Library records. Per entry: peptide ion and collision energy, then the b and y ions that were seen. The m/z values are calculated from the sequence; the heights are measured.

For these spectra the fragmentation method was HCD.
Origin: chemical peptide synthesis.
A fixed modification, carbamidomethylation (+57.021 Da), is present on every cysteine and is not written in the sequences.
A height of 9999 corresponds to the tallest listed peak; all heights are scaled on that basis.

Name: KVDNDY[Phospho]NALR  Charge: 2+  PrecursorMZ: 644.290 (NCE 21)
175.119 / 2800 "y1"; 228.171 / 3100 "b2"; 288.203 / 500 "y2"; 343.198 / 5297 "b3"; 457.241 / 600 "b4";
572.267 / 3999 "b5"; 580.243 / 2099 "y9^2"; 716.313 / 5200 "y5"; 831.340 / 1100 "y6"; 945.383 / 6000 "y7";
1000.377 / 600 "b8"; 1060.410 / 9999 "y8"; 1113.461 / 2400 "b9"; 1159.478 / 6201 "y9"

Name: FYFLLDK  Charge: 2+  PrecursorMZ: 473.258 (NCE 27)
147.113 / 400 "y1"; 262.140 / 1500 "y2"; 311.139 / 2199 "b2"; 375.224 / 1700 "y3"; 399.723 / 200 "y6^2";
458.207 / 400 "b3"; 488.308 / 1600 "y4"; 635.376 / 9999 "y5"; 798.440 / 3100 "y6"

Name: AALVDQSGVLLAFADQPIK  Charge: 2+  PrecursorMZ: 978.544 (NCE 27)
143.081 / 500 "b2"; 147.113 / 900 "y1"; 256.166 / 9999 "b3"; 260.197 / 200 "y2"; 355.234 / 3200 "b4";
357.250 / 4499 "y3"; 470.261 / 1500 "b5"; 485.308 / 1999 "y4"; 598.320 / 1300 "b6"; 600.335 / 1800 "y5";
671.372 / 3300 "y6"; 685.352 / 1700 "b7"; 742.373 / 1600 "b8"; 743.917 / 200 "y14^2"; 818.441 / 5000 "y7";
841.441 / 2500 "b9"; 850.965 / 200 "y16^2"; 889.478 / 7402 "y8"; 907.507 / 200 "y17^2"; 954.525 / 1800 "b10";
1002.562 / 5600 "y9"; 1067.609 / 900 "b11"; 1115.646 / 7201 "y10"; 1138.647 / 700 "b12"; 1214.714 / 1300 "y11";
1271.736 / 4699 "y12"; 1285.715 / 200 "b13"; 1358.768 / 4499 "y13"; 1471.779 / 200 "b15"; 1486.826 / 1300 "y14";
1599.838 / 100 "b16"; 1601.853 / 3899 "y15"; 1700.922 / 600 "y16"

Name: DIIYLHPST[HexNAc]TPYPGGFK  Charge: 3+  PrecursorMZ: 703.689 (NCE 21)
229.118 / 3100 "b2"; 342.202 / 900 "b3"; 383.200 / 400 "y7^2"; 505.277 / 800 "y5"; 746.359 / 400 "y12^2";
755.409 / 500 "b6"; 765.393 / 600 "y7"; 802.896 / 1100 "b12^2"; 884.433 / 2900 "y14^2"; 940.975 / 9999 "y15^2"

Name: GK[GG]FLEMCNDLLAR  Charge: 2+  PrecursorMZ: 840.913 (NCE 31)
175.119 / 1500 "y1"; 246.156 / 1500 "y2"; 300.167 / 3601 "b2"; 359.240 / 1300 "y3"; 447.235 / 3798 "b3";
472.324 / 2099 "y4"; 560.319 / 1899 "b4"; 587.351 / 800 "y5"; 689.362 / 1300 "b5"; 701.394 / 1400 "y6";
812.403 / 600 "y12^2"; 820.402 / 600 "b6"; 861.425 / 4899 "y7"; 980.433 / 400 "b7"; 992.465 / 9101 "y8";
1121.508 / 9999 "y9"; 1209.503 / 200 "b9"; 1234.592 / 7402 "y10"; 1381.660 / 8798 "y11"; 1435.671 / 300 "b11"

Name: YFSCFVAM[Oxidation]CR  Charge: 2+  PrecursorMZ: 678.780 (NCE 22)
175.119 / 500 "y1"; 311.139 / 4199 "b2"; 335.150 / 1300 "y2"; 398.171 / 1500 "b3"; 480.198 / 500 "y7^2";
482.185 / 1800 "y3"; 523.714 / 4099 "y8^2"; 553.222 / 5800 "y4"; 558.202 / 800 "b4"; 597.249 / 1200 "y9^2";
652.291 / 3701 "y5"; 705.270 / 900 "b5"; 799.359 / 3701 "y6"; 804.339 / 1400 "b6"; 875.376 / 700 "b7";
959.390 / 2099 "y7"; 1022.411 / 500 "b8"; 1046.422 / 9999 "y8"; 1193.490 / 200 "y9"

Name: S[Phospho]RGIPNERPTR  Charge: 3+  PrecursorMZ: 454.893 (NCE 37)
175.119 / 5000 "y1"; 187.113 / 1300 "y3^2"; 265.164 / 2500 "y4^2"; 276.167 / 500 "y2"; 329.685 / 700 "y5^2";
373.219 / 9999 "y3"; 386.707 / 500 "y6^2"; 435.233 / 9799 "y7^2"; 491.775 / 1700 "y8^2"; 494.212 / 500 "b4";
520.286 / 8300 "y9^2"; 598.336 / 400 "y10^2"; 869.459 / 600 "y7"